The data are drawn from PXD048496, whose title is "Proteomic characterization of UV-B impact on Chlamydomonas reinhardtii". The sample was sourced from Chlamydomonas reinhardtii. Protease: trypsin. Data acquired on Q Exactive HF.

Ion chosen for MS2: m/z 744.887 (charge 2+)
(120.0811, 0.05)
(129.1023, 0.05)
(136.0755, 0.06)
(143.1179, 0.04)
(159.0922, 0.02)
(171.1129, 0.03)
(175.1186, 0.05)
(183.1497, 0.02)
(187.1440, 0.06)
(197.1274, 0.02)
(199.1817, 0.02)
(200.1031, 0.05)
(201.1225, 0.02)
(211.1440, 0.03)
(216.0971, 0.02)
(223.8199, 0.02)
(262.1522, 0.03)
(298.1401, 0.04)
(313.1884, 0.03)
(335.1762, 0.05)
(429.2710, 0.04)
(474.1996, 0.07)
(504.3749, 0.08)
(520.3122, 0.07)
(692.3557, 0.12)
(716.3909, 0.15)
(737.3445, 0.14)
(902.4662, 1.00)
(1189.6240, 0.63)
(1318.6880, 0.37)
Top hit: AVESSLWEVEALR
Match probability: 90%
Elemental formula: C66H105N17O22 | Theoretical neutral mass: 1487.7620 Da | Intensity explained: 68% | Protein match: CCAAT-binding factor domain-containing protein (CHLRE_01g068377v5, A0A2K3E8I4) | Protein positions: 570-582 | Stretches of unproven order: A1-V2, S4-L6, E8-L12
Ions assigned:
* 143.1179 = a2
* 159.0922 = immonium W
* 171.1129 = b2
* 175.1186 = y1
* 201.1225 = int SL
* 716.3909 = y6
* 902.4662 = y7
* 1189.6240 = y10
* 1318.6880 = y11